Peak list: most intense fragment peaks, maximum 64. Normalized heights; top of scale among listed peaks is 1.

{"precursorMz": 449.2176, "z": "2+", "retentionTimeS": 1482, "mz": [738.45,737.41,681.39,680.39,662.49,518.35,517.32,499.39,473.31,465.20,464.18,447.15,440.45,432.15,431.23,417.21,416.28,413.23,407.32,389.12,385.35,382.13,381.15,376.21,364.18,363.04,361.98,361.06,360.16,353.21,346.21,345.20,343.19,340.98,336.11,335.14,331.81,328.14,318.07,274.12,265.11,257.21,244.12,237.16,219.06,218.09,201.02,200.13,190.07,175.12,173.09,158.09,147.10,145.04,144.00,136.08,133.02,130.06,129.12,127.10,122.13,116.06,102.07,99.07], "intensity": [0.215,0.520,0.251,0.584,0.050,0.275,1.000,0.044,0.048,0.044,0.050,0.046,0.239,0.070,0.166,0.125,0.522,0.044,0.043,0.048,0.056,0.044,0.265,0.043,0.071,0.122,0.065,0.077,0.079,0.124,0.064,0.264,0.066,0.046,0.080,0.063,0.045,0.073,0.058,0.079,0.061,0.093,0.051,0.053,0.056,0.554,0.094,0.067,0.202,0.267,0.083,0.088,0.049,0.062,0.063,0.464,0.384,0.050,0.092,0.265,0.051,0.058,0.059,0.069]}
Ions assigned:
133.02	a1
136.08	Y immonium
158.09	y1-NH3
175.12	y1
190.07	a2
200.13	b2-H2O
201.02	b2-NH3
218.09	b2
257.21	y2-NH3
274.12	y2
345.20	y3
353.21	a3
363.04	b3-H2O
381.15	b3
382.13	b3 M+1
416.28	y4
417.21	y4 M+1
440.45	parent-H2O^2+
464.18	b4-H2O
499.39	y5-H2O
517.32	y5
518.35	y5 M+1
680.39	y6
681.39	y6 M+1
737.41	y7
738.45	y7 M+1
Best hit: C(cam)GYTAAVR (prob. 0.99)
Theoretical neutral mass: 896.4174 Da | Precursor error: +3.6 ppm | Intensity explained: 73% | Bonds covered: 7 of 7 | Protein: Voltage-dependent anion-selective channel (25N14.5, Q586M2) | Residues: 168-175 | Species: Trypanosoma brucei

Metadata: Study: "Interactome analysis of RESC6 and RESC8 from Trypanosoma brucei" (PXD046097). Source organism: Trypanosoma brucei. Experimental condition: strain: procyclic form 29-13; material: mitochondrial extract; extract: streptavidin pulldown of biotinylated proteins; genotype: parental (no TurboID). Protein cleavage by trypsin. Acquisition details: instrument Orbitrap Fusion Lumos, fragmentation HCD. Fragment masses are of low resolution, good to about 0.5 m/z.